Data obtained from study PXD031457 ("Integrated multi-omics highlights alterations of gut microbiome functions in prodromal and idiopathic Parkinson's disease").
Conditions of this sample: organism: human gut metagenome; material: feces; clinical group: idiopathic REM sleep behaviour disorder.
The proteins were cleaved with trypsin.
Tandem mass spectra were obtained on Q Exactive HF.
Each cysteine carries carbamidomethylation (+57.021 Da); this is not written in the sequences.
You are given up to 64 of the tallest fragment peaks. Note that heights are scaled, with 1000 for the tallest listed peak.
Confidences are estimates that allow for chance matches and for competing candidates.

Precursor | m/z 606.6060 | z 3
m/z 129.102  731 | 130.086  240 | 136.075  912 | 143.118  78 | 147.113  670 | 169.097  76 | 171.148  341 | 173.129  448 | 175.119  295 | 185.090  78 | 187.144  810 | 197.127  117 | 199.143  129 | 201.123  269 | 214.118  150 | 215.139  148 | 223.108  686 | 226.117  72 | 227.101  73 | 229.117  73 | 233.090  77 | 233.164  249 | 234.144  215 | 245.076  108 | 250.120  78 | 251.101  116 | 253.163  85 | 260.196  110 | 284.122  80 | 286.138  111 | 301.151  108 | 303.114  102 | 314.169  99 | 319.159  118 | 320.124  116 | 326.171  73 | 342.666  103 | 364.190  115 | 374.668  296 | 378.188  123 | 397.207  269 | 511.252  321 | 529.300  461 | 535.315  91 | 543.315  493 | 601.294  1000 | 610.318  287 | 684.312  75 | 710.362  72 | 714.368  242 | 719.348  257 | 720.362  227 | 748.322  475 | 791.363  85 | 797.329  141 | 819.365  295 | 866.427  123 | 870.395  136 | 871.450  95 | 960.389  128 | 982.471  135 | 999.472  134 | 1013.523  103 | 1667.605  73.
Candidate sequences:
#1 IRDTDM[Oxidation]AEEMVNYSK: 99%
PTMs: oxidation on M6
Calculated mass: 1816.7972 Da
Mass error: -0.5 ppm
Explained intensity: 41%
Bond coverage: 9 of 14
Precursor neutral mass: 1816.796 Da
Stretches of unproven order: I1-D5, E9-M10
Fragment matches: y1-H2O at 129.102, y1-NH3 at 130.086, immonium Y at 136.075, y1 at 147.113, y2 at 234.144, b2-NH3 at 253.163, b5(2+) at 301.151, b6(2+) at 374.668, y3 at 397.207, y4 at 511.252, b5 at 601.294, y5 at 610.318, b6 at 748.322, b7 at 819.365, y7 at 870.395